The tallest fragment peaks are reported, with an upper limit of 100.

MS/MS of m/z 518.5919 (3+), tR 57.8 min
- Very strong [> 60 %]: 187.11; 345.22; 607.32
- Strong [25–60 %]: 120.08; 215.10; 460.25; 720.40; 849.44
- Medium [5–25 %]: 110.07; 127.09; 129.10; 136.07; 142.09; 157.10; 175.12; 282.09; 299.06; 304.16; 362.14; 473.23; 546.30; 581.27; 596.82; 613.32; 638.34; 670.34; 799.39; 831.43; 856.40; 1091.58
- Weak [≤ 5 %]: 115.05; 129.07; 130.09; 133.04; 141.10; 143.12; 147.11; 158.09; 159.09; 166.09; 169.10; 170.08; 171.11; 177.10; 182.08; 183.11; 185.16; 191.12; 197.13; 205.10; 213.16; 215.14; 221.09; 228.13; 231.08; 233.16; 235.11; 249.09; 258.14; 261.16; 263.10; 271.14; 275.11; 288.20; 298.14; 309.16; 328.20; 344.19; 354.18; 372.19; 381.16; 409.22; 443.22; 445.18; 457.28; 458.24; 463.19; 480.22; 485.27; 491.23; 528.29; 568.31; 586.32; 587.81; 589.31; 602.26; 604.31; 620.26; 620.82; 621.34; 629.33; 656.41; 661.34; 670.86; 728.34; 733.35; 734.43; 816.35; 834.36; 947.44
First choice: DVM(+15.99)TK(+114.04)ELFDGLR - 99%
Calculated monoisotopic mass: 1552.7555 Da | Intensity explained: 75% | Cleavages seen: 10 of 11 | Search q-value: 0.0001 | Protein match: E3 ubiquitin-protein ligase RNF213 (Rnf213, E9Q555) | Location: 2305-2316 | Taxon: Mus musculus
Identified fragments:
175.12	y1+
288.20	y2+
345.22	y3+
460.25	y4+
607.32	y5+
304.16	y5++
720.40	y6+
849.44	y7+
1091.58	y8+
546.30	y8++
596.82	y9++
670.34	y10++
215.10	b2+
362.14	b3+
463.19	b4+
834.36	b6+
947.44	b7+
158.09	y1-NH3+
328.20	y3-NH3+
443.22	y4-NH3+
589.31	y5-H2O+
831.43	y7-H2O+
587.81	y9-H2O++
638.34	y10-CH4SO++
661.34	y10-H2O++
298.14	b3-CH4SO+
445.18	b4-H2O+
816.35	b6-H2O+
187.11	a2+
143.12	int. GL-CO
171.11	int. GL
221.09	int. M(+15.99)T-CO
231.08	int. M(+15.99)T-H2O
233.16	int. LF-CO
235.11	int. FD-CO
249.09	int. M(+15.99)T
261.16	int. LF
263.10	int. FD
344.19	int. TK(+114.04)
354.18	int. K(+114.04)E-H2O
372.19	int. K(+114.04)E
473.23	int. TK(+114.04)E
485.27	int. K(+114.04)EL
491.23	int. M(+15.99)TK(+114.04)
586.32	int. TK(+114.04)EL
120.08	Imm-F

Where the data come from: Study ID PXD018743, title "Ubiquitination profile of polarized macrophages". Derived from Mus musculus. Experimental condition: material: macrophages; treatment: lipopolysaccharide; extract: K-ε-GG ubiquitin remnant peptide enrichment. Proteins were cut into peptides with trypsin. MS/MS on Q Exactive, fragmentation by HCD.